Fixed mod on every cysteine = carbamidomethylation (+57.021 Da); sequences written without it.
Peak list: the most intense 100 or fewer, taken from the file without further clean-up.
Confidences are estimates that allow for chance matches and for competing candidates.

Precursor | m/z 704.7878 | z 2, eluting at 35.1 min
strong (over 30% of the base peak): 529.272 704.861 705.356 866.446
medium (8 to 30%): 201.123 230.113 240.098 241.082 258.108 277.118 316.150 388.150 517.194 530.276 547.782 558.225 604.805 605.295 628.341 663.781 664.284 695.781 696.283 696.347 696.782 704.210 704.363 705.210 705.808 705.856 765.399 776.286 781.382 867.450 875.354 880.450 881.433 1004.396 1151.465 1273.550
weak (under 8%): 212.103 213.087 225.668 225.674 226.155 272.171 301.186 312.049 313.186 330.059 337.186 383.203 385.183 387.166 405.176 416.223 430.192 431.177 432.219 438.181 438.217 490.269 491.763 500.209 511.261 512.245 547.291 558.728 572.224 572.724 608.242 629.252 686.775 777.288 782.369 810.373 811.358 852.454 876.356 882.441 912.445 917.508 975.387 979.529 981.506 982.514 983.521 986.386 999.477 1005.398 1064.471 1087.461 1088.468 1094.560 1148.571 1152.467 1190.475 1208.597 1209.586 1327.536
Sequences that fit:
1. QEFEVM[+15.9949]EDHAGT, very strong, 99%
Modified residues: oxidation on M6 | Molecular formula: C58H85N15O24S | Precursor mass error: -0.2 ppm | Intensity explained: 27% | Bonds covered: 7 of 11 | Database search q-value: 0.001 | Precursor neutral mass: 1407.561 Da | Order not shown by the fragments: Q1-E2, H9-T12
Identified fragments: 385.183 y4, 500.209 y5, 629.252 y6, 776.286 y7, 875.354 y8, 438.181 y8++, 1004.396 y9, 1151.465 y10, 258.108 b2, 405.176 b3, 811.358 y8-CH4SO, 986.386 y9-H2O, 1087.461 y10-CH4SO, 240.098 b2-H2O, 241.082 b2-NH3, 387.166 b3-H2O, 388.150 b3-NH3, 517.194 b4-NH3, 572.224 b9-H2O++, 230.113 a2, 695.781 precursor-H2O++, 572.724 b9-H2O++ iso1, 696.283 precursor-H2O++ iso1, 696.782 precursor-H2O++ iso2, 777.288 y7 iso1, 876.356 y8 iso1, 1005.398 y9 iso1, 1088.468 y10-CH4SO iso1, 1152.467 y10 iso1

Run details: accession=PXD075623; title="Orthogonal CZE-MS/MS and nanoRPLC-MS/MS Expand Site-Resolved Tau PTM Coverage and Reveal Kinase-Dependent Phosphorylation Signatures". The sample under study is from Homo sapiens. Sample details: material: recombinant tau protein; treatment: GSK3β in vitro phosphorylation; tau isoform: 2N4R. Protease used: trypsin. MS2 spectra: HCD, acquired on Orbitrap Exploris 480.